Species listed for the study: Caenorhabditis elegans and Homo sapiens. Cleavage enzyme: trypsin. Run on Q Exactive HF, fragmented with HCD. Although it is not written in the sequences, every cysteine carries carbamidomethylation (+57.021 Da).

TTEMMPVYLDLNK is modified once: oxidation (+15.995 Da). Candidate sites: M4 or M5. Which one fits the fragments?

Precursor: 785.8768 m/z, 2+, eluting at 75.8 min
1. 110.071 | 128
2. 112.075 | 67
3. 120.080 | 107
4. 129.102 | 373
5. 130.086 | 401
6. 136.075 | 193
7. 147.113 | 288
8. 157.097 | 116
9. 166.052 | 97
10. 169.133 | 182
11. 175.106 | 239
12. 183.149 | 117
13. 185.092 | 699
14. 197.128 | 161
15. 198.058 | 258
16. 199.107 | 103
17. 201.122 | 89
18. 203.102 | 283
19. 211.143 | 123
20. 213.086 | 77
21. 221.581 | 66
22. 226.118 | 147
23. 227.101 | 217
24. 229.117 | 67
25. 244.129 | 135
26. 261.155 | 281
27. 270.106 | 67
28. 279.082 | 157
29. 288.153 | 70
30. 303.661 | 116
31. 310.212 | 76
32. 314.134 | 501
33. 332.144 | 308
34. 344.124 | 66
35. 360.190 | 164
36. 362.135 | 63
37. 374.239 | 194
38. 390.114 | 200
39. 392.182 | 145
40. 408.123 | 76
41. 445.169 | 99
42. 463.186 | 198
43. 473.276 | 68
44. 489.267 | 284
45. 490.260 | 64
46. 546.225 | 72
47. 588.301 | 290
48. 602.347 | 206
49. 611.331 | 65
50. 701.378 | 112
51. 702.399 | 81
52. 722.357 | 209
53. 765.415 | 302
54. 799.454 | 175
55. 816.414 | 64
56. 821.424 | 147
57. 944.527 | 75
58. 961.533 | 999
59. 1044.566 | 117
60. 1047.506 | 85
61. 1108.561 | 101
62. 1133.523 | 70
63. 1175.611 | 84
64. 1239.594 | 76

It sits on M5: TTEMM(ox)PVYLDLNK. b4 at 463.186 and y9 at 1108.561 can be explained by M5 but not by M4.

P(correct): 99%
Annotated peaks: y1-H2O 129.102 | y1-NH3 130.086 | Imm-Y 136.075 | y1 147.113 | internal-PV-CO 169.133 | a2 175.106 | b2-H2O 185.092 | internal-PV 197.128 | internal-LD-CO 201.122 | b2 203.102 | internal-LD 229.117 | y2-NH3 244.129 | y2 261.155 | internal-MM(ox) 279.082 | b3-H2O 314.134 | b3 332.144 | internal-TEM-H2O 344.124 | internal-PVY 360.190 | internal-TEM 362.135 | y3 374.239 | internal-EMM(ox)-H2O 390.114 | internal-YLD 392.182 | internal-EMM(ox) 408.123 | b4-H2O 445.169 | b4 463.186 | internal-PVYL 473.276 | y4 489.267 | b5-CH4SO 546.225 | internal-PVYLD 588.301 | y5 602.347 | y6 765.415 | y8 961.533 | y9-CH4SO 1044.566 | y9 1108.561 | b10-CH4SO 1133.523 | y10-CH4SO 1175.611 | y10 1239.594